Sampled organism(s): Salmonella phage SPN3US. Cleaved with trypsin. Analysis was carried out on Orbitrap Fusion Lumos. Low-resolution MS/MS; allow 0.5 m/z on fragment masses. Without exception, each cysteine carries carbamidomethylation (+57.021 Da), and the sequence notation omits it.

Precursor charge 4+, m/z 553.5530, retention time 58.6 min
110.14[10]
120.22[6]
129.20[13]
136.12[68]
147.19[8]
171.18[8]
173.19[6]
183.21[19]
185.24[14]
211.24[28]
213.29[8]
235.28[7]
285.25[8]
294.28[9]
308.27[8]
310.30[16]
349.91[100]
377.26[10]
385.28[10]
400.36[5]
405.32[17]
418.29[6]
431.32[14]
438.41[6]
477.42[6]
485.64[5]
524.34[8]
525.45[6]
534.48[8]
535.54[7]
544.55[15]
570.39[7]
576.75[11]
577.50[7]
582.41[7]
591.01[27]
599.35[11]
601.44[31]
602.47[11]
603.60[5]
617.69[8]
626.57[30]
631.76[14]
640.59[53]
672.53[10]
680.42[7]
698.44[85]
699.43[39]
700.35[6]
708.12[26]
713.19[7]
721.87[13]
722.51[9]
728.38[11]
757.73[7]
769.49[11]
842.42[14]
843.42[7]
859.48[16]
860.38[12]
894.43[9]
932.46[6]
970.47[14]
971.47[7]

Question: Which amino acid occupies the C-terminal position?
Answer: K = lysine.

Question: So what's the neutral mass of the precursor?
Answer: Evaluating 4 × (m/z − 1.00728) gives 2210.183 Da.

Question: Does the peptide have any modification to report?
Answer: No, there is none to report.

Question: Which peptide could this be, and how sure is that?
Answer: VLRDDENKPLVYAPGLHFK
How sure: 99%

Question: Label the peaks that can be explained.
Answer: H immonium at 110.14; F immonium at 120.22; y1-H2O at 129.20; Y immonium at 136.12; y1 at 147.19; a2 or b3 2+ at 185.24; b2 at 213.29; y2 at 294.28; y6 2+ at 349.91; y7 2+ at 385.28; y3 at 431.32; b9 2+ at 534.48; y15 3+ at 576.75; b10 2+ at 591.01; b5 at 599.35; y5 at 601.44; y5 iso1 at 602.47; b11 2+ at 640.59; y6-H2O at 680.42; y6 at 698.44; y6 iso1 at 699.43; b12 2+ at 721.87; b6 at 728.38; b13 2+ at 757.73; y7 at 769.49; b7 at 842.42; b7 iso1 at 843.42; y8 at 932.46; b8 at 970.47; b8 iso1 at 971.47